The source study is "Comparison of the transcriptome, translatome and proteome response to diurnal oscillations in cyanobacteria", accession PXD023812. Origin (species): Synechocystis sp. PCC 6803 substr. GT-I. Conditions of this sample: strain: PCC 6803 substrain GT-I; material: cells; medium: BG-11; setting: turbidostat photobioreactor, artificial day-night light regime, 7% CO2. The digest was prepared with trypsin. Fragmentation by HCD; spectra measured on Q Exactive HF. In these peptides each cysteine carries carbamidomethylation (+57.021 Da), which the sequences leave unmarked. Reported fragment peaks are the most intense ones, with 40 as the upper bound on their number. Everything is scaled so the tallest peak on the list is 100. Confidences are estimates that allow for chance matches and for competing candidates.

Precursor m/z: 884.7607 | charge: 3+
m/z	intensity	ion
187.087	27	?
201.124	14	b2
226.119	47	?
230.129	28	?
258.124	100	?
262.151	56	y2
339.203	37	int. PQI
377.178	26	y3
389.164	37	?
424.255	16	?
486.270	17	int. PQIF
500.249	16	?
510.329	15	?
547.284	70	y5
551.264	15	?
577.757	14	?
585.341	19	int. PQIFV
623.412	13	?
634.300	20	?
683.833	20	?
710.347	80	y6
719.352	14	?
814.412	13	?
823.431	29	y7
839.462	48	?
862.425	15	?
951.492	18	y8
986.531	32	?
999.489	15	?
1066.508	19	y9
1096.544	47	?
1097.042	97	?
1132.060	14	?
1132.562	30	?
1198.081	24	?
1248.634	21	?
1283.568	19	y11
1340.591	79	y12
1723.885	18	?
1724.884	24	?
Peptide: TVPQIFVNDQGIGGCDQLYGLDSR (prob. 90%)
PTMs: only the fixed ones | Elemental formula: C114H178N32O39S | Calculated monoisotopic mass: 2651.2650 Da | Precursor error: -1.8 ppm | Matched intensity: 38% | Bonds covered: 10 of 23 | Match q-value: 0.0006 | From protein: Probable glutaredoxin slr1562 (slr1562, P74593) | Order not shown by the fragments: T1-V2, P3-I12, G14-C15, G20-L21, S23-R24
Likely interfering peptide: AWMAPQDQPHENFIFPEEVLPR, charge 3, m/z 884.43; its peaks: 258.124 [b2] | 389.164 [b3] | 839.462 [y7] | 986.531 [y8] | 1723.885 [y14]